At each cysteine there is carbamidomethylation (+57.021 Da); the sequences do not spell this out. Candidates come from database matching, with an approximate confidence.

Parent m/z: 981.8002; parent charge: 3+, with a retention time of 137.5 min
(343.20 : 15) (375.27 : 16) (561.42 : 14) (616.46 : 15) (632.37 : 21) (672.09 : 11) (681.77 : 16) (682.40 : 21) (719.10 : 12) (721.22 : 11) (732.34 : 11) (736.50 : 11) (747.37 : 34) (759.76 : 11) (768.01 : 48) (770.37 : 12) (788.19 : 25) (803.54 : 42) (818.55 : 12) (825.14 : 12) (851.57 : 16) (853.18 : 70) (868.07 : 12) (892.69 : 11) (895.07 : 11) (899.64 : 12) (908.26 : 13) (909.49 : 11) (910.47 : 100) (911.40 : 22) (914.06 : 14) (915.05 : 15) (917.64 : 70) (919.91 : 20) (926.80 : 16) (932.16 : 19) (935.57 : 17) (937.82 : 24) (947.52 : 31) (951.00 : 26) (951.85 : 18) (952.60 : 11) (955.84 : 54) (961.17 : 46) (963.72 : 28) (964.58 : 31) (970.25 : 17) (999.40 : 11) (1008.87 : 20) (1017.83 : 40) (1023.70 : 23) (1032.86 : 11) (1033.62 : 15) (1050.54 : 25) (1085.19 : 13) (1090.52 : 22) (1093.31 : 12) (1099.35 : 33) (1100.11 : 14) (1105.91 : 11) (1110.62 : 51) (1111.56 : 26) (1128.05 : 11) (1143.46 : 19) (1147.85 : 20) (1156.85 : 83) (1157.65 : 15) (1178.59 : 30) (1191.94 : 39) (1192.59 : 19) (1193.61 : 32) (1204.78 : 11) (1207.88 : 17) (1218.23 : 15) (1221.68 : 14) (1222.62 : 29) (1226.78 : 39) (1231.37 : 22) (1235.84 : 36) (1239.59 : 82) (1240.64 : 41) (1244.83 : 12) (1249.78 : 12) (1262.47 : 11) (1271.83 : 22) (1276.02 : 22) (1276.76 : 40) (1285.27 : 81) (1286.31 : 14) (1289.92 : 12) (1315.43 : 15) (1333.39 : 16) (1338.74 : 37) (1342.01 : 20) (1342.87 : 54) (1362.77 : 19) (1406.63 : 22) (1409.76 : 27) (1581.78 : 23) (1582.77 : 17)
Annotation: 375.27 = y3; 561.42 = y5; 632.37 = y6; 747.37 = y7; 910.47 = y8; 1023.70 = y9; 1110.62 = y10; 1239.59 = y11; 1338.74 = y12; 1409.76 = y13; 1581.78 = y15; 947.52 = y18++; 1207.88 = y22++; 1271.83 = y23++; 1315.43 = y24++; 935.57 = b8; 1050.54 = b9; 1178.59 = b10; 1362.77 = b12; 768.01 = b14++; 803.54 = b15++; 853.18 = b16++; 917.64 = b17++; 961.17 = b18++; 1017.83 = b19++; 1099.35 = b20++; 1156.85 = b21++; 1191.94 = b22++; 1235.84 = b23++; 1285.27 = b24++; 1222.62 = y11-NH3; 770.37 = b7-H2O; 1226.78 = b23-H2O++; 911.40 = y8 isotope; 1111.56 = y10 isotope; 1240.64 = y11 isotope; 1582.77 = y15 isotope
Matches: {"ADQSKEEFDKALGDAVESIYDASVNKN": "very strong"}
Modified residues: none
Matched intensity: 56%
Protein match: Fructose-bisphosphate aldolase class 1 (fda, A6QK93)
Protein positions: 270-296
Species: Staphylococcus aureus
Precursor neutral mass: 2942.379 Da
Order not fixed by the main ion series: A1-Q3, E6-F8, A11-L12, G13-D14, N25-N27

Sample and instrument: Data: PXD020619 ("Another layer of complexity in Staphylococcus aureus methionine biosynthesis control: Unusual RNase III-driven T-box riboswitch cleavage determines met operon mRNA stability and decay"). The specimen is from Staphylococcus aureus subsp. aureus str. Newman. Glass-bead lysis, TCEP reduction, iodoacetamide alkylation, tryptic in-solution digest, C18 ZipTip desalting; nanoLC (20 cm C18, 180 min acetonitrile gradient) on Orbitrap Elite/Velos Pro, full scan at 60,000 resolution, top-20 CID MS/MS in ion trap. The digest was prepared with trypsin. Fragmentation = CID. Fragment m/z values are accurate only to about 0.5.